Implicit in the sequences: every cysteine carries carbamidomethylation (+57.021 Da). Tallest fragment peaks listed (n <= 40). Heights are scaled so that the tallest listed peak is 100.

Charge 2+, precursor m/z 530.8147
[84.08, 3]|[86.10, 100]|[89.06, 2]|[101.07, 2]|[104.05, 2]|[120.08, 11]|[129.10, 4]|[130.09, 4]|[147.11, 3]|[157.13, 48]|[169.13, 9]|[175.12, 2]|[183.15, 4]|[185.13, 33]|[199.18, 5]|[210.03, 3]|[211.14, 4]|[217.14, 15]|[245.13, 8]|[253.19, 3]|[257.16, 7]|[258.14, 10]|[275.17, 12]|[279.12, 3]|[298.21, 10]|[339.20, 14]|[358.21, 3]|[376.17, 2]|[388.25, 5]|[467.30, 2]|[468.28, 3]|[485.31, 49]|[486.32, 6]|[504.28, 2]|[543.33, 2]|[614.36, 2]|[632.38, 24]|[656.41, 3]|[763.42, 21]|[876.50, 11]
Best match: ALIMFPLQK
Certainty: 0.99
Alternative assignments: nothing close
Share of listed intensity explained: 92%
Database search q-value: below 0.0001
From protein: CAP20 (FUG_LOCUS336982, A0A2H3HAL1)
Location: 107-115
Organism: Gibberella zeae
Precursor neutral mass: 1059.615 Da
Order taken from the database: A1-L2
Matched peaks:
[84.08, 3] (imm. K-NH3)|[86.10, 100] (imm. L/I)|[89.06, 2] (?)|[101.07, 2] (imm. Q)|[104.05, 2] (imm. M)|[120.08, 11] (imm. F)|[129.10, 4] (y1-H2O)|[130.09, 4] (y1-NH3)|[147.11, 3] (y1)|[157.13, 48] (a2)|[169.13, 9] (?)|[175.12, 2] (?)|[183.15, 4] (int PL-CO)|[185.13, 33] (b2)|[199.18, 5] (?)|[210.03, 3] (?)|[211.14, 4] (int PL)|[217.14, 15] (int IM-CO)|[245.13, 8] (int IM)|[253.19, 3] (?)|[257.16, 7] (y2-H2O)|[258.14, 10] (y2-NH3)|[275.17, 12] (y2)|[279.12, 3] (int MF)|[298.21, 10] (b3)|[339.20, 14] (int PLQ)|[358.21, 3] (int FPL)|[376.17, 2] (int MFP)|[388.25, 5] (y3)|[467.30, 2] (y4-H2O)|[468.28, 3] (y4-NH3)|[485.31, 49] (y4)|[486.32, 6] (?)|[504.28, 2] (?)|[543.33, 2] (?)|[614.36, 2] (?)|[632.38, 24] (y5)|[656.41, 3] (?)|[763.42, 21] (y6)|[876.50, 11] (y7)

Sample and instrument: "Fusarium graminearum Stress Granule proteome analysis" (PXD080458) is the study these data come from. The material is from Fusarium graminearum. Conditions of this sample: extract: stress granule-enriched fraction. Digested with trypsin. MS used: Q Exactive.